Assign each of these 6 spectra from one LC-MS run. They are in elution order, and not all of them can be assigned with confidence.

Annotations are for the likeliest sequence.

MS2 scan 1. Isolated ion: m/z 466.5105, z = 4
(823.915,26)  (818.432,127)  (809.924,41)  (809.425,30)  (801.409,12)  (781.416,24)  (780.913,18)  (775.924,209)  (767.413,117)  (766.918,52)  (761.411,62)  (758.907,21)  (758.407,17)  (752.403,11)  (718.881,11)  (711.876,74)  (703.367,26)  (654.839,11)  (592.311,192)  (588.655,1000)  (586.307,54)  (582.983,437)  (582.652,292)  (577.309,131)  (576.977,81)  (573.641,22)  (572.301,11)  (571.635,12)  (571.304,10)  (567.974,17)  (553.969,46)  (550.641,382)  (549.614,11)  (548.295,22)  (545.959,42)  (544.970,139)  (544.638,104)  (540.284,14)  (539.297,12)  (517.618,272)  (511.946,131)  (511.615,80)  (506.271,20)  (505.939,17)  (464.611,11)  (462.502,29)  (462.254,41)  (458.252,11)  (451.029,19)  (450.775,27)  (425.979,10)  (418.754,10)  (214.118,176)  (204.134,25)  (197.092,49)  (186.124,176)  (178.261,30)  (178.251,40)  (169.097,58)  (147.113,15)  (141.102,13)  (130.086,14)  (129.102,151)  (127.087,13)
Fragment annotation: -
Top candidate: unknown

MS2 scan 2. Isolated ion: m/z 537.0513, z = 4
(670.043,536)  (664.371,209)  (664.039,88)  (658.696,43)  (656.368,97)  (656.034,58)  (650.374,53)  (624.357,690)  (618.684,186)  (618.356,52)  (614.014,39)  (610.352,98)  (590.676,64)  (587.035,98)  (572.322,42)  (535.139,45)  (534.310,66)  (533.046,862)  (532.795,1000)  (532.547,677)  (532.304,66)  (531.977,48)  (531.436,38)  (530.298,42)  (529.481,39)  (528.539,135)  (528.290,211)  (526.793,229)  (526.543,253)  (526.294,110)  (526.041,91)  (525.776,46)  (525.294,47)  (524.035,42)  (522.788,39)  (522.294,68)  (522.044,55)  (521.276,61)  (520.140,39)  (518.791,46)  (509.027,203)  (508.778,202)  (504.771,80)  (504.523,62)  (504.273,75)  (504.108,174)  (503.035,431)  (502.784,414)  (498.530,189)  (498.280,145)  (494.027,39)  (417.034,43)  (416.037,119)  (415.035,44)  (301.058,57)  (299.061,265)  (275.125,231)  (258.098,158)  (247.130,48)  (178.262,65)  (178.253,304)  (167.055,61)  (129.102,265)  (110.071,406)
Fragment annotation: 532.795 prec-NH3++++, 533.046 prec-NH3++++ iso1, 532.547 prec-H2O++++, 664.371 b(12)++, 522.294 y(9)++
Top candidate: KPPTAPPERQPQVDRTKLS
ID confidence: very low, 35%
Not ruled out: other - moderate, 65%

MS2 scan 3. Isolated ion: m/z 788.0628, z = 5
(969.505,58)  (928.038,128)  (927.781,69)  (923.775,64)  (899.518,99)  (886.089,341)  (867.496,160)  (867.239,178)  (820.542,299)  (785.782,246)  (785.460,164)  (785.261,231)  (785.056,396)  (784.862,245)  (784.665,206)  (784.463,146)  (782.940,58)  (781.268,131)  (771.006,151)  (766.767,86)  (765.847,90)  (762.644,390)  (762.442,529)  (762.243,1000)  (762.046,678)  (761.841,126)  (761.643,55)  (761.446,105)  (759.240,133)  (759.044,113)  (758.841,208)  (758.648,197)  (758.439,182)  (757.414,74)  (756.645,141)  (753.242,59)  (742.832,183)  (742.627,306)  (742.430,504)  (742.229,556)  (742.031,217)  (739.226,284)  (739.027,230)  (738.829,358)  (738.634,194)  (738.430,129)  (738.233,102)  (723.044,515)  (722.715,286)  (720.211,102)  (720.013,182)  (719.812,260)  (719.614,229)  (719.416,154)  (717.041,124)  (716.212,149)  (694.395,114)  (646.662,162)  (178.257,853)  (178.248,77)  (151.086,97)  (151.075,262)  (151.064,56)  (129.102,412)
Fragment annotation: -
Top candidate: not identified

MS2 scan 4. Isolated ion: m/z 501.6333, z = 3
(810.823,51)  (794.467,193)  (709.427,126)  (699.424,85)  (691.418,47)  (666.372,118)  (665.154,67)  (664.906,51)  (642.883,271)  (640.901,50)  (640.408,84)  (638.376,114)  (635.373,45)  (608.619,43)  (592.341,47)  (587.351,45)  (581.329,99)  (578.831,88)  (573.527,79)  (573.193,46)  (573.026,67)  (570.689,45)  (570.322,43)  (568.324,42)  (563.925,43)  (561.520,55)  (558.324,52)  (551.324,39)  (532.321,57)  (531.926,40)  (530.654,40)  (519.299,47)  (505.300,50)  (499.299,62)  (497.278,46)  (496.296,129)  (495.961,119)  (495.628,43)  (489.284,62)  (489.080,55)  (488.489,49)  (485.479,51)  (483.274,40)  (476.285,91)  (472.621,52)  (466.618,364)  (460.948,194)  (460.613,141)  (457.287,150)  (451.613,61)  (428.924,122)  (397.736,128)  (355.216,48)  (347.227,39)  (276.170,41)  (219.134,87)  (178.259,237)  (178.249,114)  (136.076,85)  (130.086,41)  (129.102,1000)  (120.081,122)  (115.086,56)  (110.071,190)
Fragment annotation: 642.883 b(10)++, 794.467 b(6), 496.296 b(8)-H2O++, 397.736 b(6)++, 709.427 y(6), 120.081 immonium F, 495.961 prec-NH3+++, 666.372 b(5), 638.376 a(5), 581.329 y(5), 476.285 y(4)-H2O, 578.831 b(9)++, 219.134 y(2), 699.424 b(11)++, 505.300 b(8)++, 355.216 y(6)++, 519.299 b(4), 691.418 y(6)-H2O, 570.322 b(9)-NH3++, 495.628 prec-H2O+++, 347.227 y(3)
Top candidate: KRFSFKKSFKLS
ID confidence: very high, 99%
Not ruled out: none
Mods: none

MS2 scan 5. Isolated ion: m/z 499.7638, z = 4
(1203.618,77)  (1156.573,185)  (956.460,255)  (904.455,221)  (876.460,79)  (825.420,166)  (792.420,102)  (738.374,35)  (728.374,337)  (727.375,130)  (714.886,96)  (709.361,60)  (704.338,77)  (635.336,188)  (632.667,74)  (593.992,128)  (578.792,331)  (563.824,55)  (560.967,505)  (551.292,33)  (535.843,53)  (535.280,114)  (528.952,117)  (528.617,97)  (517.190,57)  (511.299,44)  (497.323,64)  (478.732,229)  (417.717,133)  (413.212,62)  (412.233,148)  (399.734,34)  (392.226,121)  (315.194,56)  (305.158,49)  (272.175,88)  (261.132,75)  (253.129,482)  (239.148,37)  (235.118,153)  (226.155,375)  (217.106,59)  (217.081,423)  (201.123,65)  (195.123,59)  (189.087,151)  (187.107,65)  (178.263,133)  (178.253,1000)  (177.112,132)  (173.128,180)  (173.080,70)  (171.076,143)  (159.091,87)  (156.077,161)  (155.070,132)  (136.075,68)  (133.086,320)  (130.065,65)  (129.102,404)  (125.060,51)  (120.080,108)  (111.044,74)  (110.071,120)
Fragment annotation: 560.967 y(14)+++, 253.129 y(2), 217.081 b(2), 226.155 PK internal, 728.374 y(12)++, 578.792 y(10)++, 956.460 y(8), 478.732 y(8)++, 635.336 y(11)++, 1156.573 y(10), 173.128 IS-CO internal, 825.420 y(7), 156.077 y(1), 235.118 y(2)-H2O, 189.087 a(2), 412.233 PKW internal, 727.375 b(6), 593.992 y(15)+++, 110.071 immonium H, 528.952 y(13)+++ iso1, 535.280 y(9)++, 792.420 y(13)++, 528.617 y(13)+++, 159.091 immonium W, 201.123 IS internal, 187.107 SV internal, 413.212 y(7)++, 709.361 b(6)-H2O, 511.299 VPKW internal
Top candidate: TDVPKWISIMTERSVPH
ID confidence: very high, 99%
Not ruled out: none
Mods: none

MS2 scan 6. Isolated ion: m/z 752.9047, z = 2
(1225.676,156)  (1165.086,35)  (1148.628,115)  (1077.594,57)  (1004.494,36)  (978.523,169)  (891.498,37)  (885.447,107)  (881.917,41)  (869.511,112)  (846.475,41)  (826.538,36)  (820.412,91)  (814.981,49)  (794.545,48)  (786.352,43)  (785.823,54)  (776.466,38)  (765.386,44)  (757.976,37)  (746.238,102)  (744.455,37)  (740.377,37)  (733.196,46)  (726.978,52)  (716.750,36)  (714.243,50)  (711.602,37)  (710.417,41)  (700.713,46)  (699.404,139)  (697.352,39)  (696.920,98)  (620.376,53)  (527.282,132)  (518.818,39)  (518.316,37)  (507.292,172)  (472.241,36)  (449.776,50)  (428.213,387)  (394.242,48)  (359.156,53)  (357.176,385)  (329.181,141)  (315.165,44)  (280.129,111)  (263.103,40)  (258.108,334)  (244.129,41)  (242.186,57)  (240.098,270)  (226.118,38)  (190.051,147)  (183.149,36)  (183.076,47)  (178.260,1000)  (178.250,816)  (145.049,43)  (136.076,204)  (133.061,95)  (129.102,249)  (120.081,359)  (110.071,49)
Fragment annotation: 428.213 b(5), 357.176 b(4), 120.081 immonium F, 258.108 b(3), 240.098 b(3)-H2O, 507.292 y(4), 978.523 y(9), 1225.676 b(13), 329.181 a(4), 527.282 b(6), 1148.628 y(11), 280.129 y(2), 133.061 y(1), 242.186 IK internal, 1077.594 y(10), 620.376 y(5), 359.156 VSDG internal, 183.076 b(2)-H2O, 315.165 SGVA internal, 244.129 SGV internal, 263.103 y(2)-NH3, 776.466 y(7), 226.118 SGV-H2O internal, 891.498 y(8)
Top candidate: (ac)-ASGVAVSDGVIKVFN
ID confidence: very high, 99%
Not ruled out: none
Mods: acetylation on the N-terminus

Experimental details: Origin (species): Homo sapiens. Tissue lysed in CHAPS buffer; HLA-I (W6/32) and HLA-II (Tü39/L243) immunoaffinity purification, TFA elution, ultrafiltration; some ZipTip C18 desalted, others direct injection; label-free DDA on Orbitrap Fusion Lumos. Sample conditions: material: brain tumor tissue; clinical group: medulloblastoma; extract: HLA class II immunoprecipitation (Tü39 and L243). No protease was used to prepare these peptides. Instrument: Orbitrap Fusion Lumos; fragmentation: HCD.